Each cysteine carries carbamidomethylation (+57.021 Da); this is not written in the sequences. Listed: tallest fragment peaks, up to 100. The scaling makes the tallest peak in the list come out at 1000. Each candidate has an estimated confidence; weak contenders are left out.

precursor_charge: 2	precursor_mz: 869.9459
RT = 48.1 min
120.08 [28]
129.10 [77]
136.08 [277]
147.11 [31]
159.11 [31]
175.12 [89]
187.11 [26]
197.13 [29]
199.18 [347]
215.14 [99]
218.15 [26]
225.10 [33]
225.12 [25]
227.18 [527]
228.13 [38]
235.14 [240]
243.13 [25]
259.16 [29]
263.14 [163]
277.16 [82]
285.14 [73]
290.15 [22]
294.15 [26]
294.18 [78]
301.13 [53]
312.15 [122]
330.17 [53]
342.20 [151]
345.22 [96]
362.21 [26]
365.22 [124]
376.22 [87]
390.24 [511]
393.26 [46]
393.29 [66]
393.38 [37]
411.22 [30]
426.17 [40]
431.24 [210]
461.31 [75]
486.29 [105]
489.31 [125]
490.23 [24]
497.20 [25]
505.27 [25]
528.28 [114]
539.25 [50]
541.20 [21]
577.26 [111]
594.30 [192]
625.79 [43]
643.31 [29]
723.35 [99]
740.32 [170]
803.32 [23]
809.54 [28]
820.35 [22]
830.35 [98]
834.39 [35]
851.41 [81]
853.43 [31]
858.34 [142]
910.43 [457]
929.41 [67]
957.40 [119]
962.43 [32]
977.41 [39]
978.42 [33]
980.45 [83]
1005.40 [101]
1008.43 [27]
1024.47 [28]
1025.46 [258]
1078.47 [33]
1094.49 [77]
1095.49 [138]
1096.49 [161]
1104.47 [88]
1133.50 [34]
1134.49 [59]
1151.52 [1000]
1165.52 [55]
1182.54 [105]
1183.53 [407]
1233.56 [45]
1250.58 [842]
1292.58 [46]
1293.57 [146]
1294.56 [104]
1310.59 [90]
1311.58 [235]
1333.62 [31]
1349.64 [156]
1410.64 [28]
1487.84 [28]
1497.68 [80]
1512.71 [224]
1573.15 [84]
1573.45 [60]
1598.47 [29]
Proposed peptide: LIYVVGNEQEYHFK (confidence 99%)
PTMs: none
Chemical formula: C82H119N19O23
Monoisotopic mass: 1737.8726 Da
Share of listed intensity explained: 51%
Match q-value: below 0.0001
Source protein: Arginine--tRNA ligase (argS, A0AAE6IVN8)
Order not shown by the fragments: none
Annotation: 120.08 (imm(F)), 129.10 (y1-H2O), 136.08 (imm(Y)), 147.11 (y1), 199.18 (a2), 227.18 (b2), 235.14 (internal YV-CO), 263.14 (internal YV), 277.16 (y2-NH3), 285.14 (internal HF), 294.18 (y2), 301.13 (internal YH), 362.21 (internal YVV), 376.22 (internal IYV), 390.24 (b3), 431.24 (y3), 461.31 (a4), 489.31 (b4), 594.30 (y4), 625.79 (y10^2), 723.35 (y5), 851.41 (y6), 962.43 (y7-H2O), 980.45 (y7), 1094.49 (y8), 1133.50 (y9-H2O), 1134.49 (y9-NH3), 1151.52 (y9), 1233.56 (y10-NH3), 1250.58 (y10), 1512.71 (y12)

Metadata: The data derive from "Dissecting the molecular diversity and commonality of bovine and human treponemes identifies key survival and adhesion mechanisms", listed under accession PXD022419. Digested with trypsin. Recorded on Q Exactive.